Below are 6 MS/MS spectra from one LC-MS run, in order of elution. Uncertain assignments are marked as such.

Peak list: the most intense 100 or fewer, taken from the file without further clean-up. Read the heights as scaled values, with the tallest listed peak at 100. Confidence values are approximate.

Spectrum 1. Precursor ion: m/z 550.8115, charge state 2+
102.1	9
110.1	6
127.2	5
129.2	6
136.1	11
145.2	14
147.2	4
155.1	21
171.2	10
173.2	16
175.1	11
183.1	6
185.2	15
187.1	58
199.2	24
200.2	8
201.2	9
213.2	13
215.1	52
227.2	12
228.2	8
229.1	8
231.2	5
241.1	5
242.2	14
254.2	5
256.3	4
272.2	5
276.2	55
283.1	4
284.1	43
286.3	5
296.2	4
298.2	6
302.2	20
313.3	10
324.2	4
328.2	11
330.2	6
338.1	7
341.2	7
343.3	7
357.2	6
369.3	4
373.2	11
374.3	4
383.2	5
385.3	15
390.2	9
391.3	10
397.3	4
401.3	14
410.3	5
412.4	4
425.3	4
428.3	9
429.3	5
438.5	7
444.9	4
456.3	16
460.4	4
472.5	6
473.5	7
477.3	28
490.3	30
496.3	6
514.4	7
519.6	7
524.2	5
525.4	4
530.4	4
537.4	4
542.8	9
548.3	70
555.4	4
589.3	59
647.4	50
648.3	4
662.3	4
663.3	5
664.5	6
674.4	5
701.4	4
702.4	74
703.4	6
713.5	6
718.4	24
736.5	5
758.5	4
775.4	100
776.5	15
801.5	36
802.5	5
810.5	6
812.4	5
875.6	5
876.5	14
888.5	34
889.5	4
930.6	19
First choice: none found

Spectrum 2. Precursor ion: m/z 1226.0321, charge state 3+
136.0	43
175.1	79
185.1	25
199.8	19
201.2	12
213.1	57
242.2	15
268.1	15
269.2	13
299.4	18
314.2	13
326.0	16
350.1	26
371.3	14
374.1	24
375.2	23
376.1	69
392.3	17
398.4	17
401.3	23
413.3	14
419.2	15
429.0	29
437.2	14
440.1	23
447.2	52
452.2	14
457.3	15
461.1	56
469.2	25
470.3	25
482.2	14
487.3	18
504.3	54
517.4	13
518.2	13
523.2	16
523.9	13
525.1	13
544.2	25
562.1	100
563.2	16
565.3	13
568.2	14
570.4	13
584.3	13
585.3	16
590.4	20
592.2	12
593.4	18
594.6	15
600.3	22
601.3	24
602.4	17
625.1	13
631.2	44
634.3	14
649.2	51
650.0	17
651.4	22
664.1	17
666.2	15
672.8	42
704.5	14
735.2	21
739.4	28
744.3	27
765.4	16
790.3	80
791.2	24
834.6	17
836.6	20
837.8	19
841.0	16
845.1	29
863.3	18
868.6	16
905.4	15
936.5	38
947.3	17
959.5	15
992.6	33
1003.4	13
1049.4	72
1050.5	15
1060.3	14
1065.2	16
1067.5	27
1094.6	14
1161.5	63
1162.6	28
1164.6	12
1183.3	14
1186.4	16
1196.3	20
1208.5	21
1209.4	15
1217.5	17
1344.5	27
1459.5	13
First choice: unidentified

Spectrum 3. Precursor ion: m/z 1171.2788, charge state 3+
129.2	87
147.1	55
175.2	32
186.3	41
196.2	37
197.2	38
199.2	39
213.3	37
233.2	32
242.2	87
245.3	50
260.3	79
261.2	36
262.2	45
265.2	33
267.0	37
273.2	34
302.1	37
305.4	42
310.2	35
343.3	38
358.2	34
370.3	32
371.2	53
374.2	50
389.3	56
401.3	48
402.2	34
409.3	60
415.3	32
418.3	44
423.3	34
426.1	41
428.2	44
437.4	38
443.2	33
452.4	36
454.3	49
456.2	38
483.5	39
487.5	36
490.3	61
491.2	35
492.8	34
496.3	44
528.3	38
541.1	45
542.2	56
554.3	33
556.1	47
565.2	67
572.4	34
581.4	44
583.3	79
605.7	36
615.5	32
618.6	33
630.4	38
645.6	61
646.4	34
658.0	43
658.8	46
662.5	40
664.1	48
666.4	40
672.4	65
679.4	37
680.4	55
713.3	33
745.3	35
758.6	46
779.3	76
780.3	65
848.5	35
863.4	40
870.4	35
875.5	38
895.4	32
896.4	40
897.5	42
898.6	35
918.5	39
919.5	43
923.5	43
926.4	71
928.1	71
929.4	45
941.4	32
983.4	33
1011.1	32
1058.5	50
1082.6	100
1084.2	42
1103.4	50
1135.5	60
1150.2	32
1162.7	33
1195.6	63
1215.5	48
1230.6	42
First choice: none found

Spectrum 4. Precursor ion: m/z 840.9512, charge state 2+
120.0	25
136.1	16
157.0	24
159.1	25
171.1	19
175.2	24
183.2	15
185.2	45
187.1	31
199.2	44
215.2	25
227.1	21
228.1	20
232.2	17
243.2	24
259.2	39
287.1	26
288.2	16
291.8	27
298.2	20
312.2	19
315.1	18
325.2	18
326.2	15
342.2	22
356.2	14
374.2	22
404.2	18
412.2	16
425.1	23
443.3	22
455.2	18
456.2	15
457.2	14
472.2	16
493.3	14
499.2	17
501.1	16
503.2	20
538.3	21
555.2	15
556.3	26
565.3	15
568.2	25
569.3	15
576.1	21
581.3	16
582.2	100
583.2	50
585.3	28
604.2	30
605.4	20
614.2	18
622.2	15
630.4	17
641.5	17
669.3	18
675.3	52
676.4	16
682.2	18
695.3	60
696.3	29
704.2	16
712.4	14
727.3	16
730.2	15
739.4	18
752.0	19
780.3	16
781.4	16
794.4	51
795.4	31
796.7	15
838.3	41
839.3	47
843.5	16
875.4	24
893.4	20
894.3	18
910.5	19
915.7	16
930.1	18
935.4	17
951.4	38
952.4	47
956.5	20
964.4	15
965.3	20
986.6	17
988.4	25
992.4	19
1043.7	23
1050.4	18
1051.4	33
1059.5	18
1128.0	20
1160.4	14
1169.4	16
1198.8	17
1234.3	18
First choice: unassigned

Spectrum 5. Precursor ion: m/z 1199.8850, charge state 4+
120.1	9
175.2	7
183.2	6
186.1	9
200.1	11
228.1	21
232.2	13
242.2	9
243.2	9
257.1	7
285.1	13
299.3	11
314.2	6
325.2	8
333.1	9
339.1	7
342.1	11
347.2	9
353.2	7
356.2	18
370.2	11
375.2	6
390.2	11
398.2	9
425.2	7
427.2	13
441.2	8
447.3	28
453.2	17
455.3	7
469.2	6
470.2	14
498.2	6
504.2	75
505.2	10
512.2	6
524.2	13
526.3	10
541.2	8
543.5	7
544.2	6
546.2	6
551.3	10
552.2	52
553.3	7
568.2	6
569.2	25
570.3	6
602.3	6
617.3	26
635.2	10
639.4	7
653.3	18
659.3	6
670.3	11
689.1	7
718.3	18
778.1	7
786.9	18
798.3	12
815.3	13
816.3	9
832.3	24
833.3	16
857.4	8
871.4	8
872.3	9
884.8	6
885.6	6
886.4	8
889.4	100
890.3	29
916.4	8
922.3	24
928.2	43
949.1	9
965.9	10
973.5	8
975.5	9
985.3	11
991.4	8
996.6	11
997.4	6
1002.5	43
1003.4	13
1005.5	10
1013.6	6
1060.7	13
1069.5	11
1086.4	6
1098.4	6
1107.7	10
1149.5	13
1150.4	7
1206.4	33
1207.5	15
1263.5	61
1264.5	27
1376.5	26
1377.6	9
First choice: unknown

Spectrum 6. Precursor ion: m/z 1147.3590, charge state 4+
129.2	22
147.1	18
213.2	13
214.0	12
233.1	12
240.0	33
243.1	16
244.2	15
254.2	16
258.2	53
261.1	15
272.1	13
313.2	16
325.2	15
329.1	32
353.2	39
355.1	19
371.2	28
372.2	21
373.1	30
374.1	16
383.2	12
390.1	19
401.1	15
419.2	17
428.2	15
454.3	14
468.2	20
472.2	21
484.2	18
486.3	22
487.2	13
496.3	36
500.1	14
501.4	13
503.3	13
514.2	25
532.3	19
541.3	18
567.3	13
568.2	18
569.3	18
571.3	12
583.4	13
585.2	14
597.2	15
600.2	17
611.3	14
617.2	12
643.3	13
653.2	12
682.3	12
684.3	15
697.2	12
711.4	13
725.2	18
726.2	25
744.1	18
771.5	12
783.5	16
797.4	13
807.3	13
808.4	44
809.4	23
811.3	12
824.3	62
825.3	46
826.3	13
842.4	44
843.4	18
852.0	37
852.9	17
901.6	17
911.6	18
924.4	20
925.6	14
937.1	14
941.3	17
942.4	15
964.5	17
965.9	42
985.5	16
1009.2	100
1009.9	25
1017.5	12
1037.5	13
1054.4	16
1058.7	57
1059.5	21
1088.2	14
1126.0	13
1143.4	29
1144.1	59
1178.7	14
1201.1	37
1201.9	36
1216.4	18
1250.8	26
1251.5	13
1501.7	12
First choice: not identified

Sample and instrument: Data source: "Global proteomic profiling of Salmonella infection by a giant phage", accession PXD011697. Sample: Salmonella phage SPN3US. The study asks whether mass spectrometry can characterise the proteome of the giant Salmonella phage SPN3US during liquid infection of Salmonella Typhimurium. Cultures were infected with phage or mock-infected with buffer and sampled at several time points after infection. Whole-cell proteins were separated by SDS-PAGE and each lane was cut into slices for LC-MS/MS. Sample details: material: cells; medium: M9CA medium with glucose. For digestion, trypsin was used. Tandem mass spectra were obtained on Orbitrap Fusion Lumos. Low-resolution MS/MS; allow 0.5 m/z on fragment masses.